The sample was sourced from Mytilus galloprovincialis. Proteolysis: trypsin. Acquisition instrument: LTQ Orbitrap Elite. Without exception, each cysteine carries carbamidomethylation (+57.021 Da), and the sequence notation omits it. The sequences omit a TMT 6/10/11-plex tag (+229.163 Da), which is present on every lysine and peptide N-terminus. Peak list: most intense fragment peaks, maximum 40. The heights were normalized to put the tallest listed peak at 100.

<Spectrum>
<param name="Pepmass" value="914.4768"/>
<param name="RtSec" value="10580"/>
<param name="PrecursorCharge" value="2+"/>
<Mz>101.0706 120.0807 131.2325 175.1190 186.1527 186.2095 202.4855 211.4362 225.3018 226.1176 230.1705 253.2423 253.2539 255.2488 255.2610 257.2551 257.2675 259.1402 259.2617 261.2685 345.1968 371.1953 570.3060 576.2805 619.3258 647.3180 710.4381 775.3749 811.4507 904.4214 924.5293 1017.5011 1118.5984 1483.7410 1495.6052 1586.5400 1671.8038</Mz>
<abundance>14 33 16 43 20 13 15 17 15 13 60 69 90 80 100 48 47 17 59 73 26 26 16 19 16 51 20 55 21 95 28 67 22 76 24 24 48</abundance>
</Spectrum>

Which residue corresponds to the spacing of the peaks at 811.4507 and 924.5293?
The two peaks differ by 113.0786; this matches leucine or isoleucine (L/I), residue mass 113.0841.

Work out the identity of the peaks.
y1 +R = 175.1190; y4 +FFT = 570.3060; y6 +IQ = 811.4507; y7 +I = 924.5293; y13 = 1483.7410; b1 +D = 345.1968; b4 +GSS = 576.2805; b5 +A = 647.3180; b6 +Q = 775.3749; b7 +E = 904.4214; b8 +I = 1017.5011; y2-NH3 = 259.1402; a5 = 619.3258; QEI internal = 371.1953; Q immonium = 101.0706; F immonium = 120.0807; whole tag = 230.1705

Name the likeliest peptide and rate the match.
DGSSAQEIIQFFTR
Assignment confidence: 0.99

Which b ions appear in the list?
b1, b4, b5, b6, b7 and b8.

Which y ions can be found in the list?
y1, y4, y6, y7 and y13.